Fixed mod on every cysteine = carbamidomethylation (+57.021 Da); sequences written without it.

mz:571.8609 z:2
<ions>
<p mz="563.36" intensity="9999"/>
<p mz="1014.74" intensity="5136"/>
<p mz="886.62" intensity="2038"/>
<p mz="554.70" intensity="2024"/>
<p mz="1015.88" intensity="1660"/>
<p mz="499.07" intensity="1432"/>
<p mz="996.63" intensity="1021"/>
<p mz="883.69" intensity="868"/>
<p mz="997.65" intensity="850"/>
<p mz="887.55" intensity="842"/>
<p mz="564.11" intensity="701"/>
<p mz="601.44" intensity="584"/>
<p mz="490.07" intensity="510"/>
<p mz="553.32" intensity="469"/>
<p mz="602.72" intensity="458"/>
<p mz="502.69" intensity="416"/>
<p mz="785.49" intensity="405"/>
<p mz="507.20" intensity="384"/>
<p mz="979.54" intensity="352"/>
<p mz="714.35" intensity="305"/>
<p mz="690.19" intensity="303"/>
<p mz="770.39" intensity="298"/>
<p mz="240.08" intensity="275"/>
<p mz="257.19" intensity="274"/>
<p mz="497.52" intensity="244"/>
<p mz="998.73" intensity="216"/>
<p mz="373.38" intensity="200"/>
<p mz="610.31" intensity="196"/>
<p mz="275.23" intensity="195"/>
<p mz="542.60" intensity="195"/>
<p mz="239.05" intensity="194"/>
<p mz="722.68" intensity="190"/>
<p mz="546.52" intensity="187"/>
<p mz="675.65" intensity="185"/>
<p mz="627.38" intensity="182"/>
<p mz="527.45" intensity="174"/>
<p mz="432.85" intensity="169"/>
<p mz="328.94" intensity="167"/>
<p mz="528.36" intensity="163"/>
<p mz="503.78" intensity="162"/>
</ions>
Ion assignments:
1014.74 y9
770.39 b7
883.69 b8
996.63 b9
979.54 b9-NH3
499.07 b9(2+) or y9-H2O(2+)
1015.88 y9 13C
ID: QSLP[Oxidation]IK[Oxidation]AILK 40%; alternatively other 60%
Neutral mass: 1141.707 Da

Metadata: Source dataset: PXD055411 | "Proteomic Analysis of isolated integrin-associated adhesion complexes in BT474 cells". Material from Homo sapiens was analysed. Conditions of this sample: strain: BT474; material: isolated integrin-associated adhesion complexes. Which instrument? LTQ FT. Fragments were measured at unit resolution, so match them within 0.5 m/z.